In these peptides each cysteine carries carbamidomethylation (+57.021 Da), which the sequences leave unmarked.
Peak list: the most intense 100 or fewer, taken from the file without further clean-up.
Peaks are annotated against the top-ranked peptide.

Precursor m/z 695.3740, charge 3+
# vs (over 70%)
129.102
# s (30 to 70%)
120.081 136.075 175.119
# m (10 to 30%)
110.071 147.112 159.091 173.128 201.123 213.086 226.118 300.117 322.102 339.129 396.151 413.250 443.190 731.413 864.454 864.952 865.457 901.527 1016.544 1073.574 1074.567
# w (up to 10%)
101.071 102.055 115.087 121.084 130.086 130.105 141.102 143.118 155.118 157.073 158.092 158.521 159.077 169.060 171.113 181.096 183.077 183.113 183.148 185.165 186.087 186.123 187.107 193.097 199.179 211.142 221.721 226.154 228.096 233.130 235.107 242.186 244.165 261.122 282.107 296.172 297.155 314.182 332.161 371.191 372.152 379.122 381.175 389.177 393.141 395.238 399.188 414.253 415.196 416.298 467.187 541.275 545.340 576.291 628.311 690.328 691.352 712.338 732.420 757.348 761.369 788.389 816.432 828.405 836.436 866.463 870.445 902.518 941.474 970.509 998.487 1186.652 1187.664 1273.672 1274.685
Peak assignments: 175.119 [y1] | 416.298 [y3] | 545.340 [y4] | 731.413 [y5] | 901.527 [y7] | 1016.544 [y8] | 1073.574 [y9] | 1186.652 [y10] | 1273.672 [y11] | 836.436 [y15++] | 186.087 [b2] | 314.182 [b3] | 413.250 [b4] | 169.060 [b2-NH3] | 296.172 [b3-H2O] | 297.155 [b3-NH3] | 395.238 [b4-H2O] | 158.092 [a2] | 282.107 [PDS-H2O internal] | 300.117 [PDS internal] | 399.188 [VPDS internal] | 102.055 [imm. E] | 159.091 [imm. W] | 414.253 [b4 iso1] | 732.420 [y5 iso1] | 1187.664 [y10 iso1]
Leading candidate: ANKVPDSVSLGN[+0.9840]GIWELKR (confidence 99%)
Modified residues: deamidation on N12
Theoretical neutral mass: 2083.1062 Da
Precursor error: -2.9 ppm
Explained intensity: 27%
Bond coverage: 12 of 18
Species: Homo sapiens

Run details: The material is from Homo sapiens. Proteome profiling of primary human endothelial cells and fibroblasts stimulated with interleukin 1-beta, fractionated into secreted, cytoplasmic and nuclear proteins, to define cell type-specific inflammatory signatures. This dataset holds only the nuclear protein fraction of untreated (control) human umbilical vein endothelial cells. Peptides were generated by digestion with trypsin. Fragmentation: HCD.